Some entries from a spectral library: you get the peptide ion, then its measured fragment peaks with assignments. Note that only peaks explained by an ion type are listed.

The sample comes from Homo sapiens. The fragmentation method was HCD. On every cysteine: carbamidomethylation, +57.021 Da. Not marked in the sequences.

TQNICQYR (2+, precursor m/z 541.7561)
853.398 | 100 y6
230.113 | 60 b2
626.271 | 54 y4
739.355 | 26 y5
86.097 | 24 Imm-L/I
175.119 | 16 y1
344.156 | 16 b3
466.241 | 11 y3
84.045 | 10 Imm-Q-NH3
338.181 | 10 y2
836.368 | 9 y6-NH3
964.432 | 9 y7-NH3
212.103 | 8 b2-H2O
202.118 | 7 a2
609.247 | 6 y4-NH3
213.087 | 6 b2-NH3
101.071 | 6 Imm-Q
200.139 | 6 int. NI-CO
327.129 | 4 b3-NH3
289.097 | 4 int. CQ
136.076 | 4 Imm-Y
243.109 | 3 int. QN
228.134 | 3 int. NI
133.043 | 3 Imm-C(cam)
449.213 | 3 y3-NH3
87.056 | 3 Imm-N
457.241 | 3 b4
533.242 | 3 precursor-NH3++
326.146 | 2 b3-H2O
981.457 | 2 y7
158.093 | 2 y1-NH3
429.245 | 2 a4
How sure: 99%

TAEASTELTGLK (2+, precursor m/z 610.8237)
173.092 | 100 b2
145.097 | 83 a2
919.511 | 39 y9
848.475 | 36 y8
1048.553 | 35 y10
86.097 | 35 Imm-L/I
147.113 | 27 y1
302.134 | 20 b3
129.103 | 17 y1-H2O
418.265 | 14 y4
102.055 | 14 Imm-E
761.440 | 13 y7
531.349 | 11 y5
660.393 | 11 y6
317.219 | 8 y3
155.082 | 7 b2-H2O
130.086 | 7 y1-NH3
How sure: 99%